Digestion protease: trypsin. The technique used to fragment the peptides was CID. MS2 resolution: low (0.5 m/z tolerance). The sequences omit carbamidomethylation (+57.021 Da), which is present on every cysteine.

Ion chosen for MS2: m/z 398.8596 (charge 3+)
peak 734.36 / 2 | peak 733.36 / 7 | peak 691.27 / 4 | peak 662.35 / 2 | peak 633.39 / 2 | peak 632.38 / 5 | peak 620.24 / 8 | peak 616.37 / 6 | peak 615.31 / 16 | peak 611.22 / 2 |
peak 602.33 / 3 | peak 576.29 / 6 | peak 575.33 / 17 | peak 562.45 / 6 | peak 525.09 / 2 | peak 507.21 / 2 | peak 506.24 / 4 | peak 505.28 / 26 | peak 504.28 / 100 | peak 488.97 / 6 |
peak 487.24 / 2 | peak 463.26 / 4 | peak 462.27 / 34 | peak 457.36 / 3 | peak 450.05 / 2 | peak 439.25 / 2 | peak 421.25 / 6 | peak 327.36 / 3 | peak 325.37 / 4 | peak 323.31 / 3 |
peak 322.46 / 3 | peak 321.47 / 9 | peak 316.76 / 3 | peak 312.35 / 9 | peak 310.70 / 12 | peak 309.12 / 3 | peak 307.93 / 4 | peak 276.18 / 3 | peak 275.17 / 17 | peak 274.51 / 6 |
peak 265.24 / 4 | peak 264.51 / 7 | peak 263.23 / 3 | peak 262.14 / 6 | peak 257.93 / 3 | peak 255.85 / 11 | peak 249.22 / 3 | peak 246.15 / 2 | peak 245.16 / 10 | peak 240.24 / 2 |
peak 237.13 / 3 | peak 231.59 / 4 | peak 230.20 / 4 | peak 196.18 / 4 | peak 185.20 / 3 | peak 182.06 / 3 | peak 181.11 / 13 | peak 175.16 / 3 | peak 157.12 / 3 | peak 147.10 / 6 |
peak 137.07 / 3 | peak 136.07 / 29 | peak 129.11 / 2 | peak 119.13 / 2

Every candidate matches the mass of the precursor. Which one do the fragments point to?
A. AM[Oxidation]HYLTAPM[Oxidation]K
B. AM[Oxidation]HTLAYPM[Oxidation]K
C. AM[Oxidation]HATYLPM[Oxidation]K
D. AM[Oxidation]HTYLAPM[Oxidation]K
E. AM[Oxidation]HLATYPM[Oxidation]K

AM[Oxidation]HTYLAPM[Oxidation]K, listed as D. Match counts for b and y ions: 10 for A, 7 for B, 8 for C, 12 for D and 6 for E.

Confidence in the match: 99%
Marked peaks: {"147.10": "y1", "462.27": "y4", "575.33": "y5", "620.24": "b5", "310.70": "b5++", "733.36": "b6", "129.11": "y1-H2O", "136.07": "imm Y", "463.26": "y4 isotope", "576.29": "y5 isotope", "734.36": "b6 isotope"}